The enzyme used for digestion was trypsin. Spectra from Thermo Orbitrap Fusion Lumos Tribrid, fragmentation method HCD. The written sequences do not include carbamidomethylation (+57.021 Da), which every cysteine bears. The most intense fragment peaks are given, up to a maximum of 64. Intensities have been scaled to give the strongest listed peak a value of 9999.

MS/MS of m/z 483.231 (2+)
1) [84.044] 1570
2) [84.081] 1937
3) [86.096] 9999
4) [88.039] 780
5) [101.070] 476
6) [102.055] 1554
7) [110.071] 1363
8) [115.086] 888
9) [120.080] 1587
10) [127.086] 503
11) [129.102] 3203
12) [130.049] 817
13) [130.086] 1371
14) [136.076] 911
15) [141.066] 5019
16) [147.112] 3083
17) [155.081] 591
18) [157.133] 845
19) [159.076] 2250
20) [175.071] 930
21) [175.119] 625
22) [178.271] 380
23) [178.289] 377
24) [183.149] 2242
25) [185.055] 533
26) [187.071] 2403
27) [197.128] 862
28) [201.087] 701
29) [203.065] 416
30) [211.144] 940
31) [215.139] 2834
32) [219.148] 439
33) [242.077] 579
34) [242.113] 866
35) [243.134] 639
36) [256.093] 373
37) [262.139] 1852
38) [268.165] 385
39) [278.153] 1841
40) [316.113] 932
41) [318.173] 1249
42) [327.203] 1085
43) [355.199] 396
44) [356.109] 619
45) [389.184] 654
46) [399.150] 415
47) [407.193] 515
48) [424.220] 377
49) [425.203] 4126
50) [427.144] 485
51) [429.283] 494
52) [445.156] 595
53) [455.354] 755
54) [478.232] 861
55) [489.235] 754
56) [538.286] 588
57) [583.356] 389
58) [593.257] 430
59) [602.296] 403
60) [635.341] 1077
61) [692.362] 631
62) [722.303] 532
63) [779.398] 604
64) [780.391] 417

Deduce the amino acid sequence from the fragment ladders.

The precursor has m/z 483.231 and charge 2+, which gives a neutral mass of 964.447 Da.

y fragments, read from the C-terminus, starting with one water and one proton (19.018):
y1 147.112: +128.094 = K
y2 262.139: +115.027 = D
y3 425.203: +163.064 = Y
y4 538.286: +113.083 = L/I
y5 635.341: +97.055 = P
y6 692.362: +57.021 = G
y7 779.398: +87.036 = S
Intact peptide (MH+) less the final y ion: 186.06 = a gap that may be A + D, or E + G (this step gives no order)

These steps get as far as (186.06 Da)SGPLYDK, leaving the gaps open. L = Leu or Ile.

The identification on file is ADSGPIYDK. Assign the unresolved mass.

Gap 186.06 -> AD (186.064)
Total: 964.450 Da calculated, 964.447 Da from the precursor.

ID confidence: 0.99
Marked peaks:
  86.096 imm(L/I)
  425.203 y3+
  129.102 y1-H2O+
  147.112 y1+
  187.071 b2+
  159.076 a2+
  84.081 imm(K-NH3)
  262.139 y2+
  130.086 y1-NH3+
  318.173 y5++
  635.341 y5+
  136.076 imm(Y)
  242.113 SGP internal
  88.039 imm(D)
  489.235 PIYD internal
  692.362 y6+
  779.398 y7+
  538.286 y4+
  407.193 y3-H2O+
  355.199 SGPI internal
  268.165 GPI internal
  256.093 b3-H2O+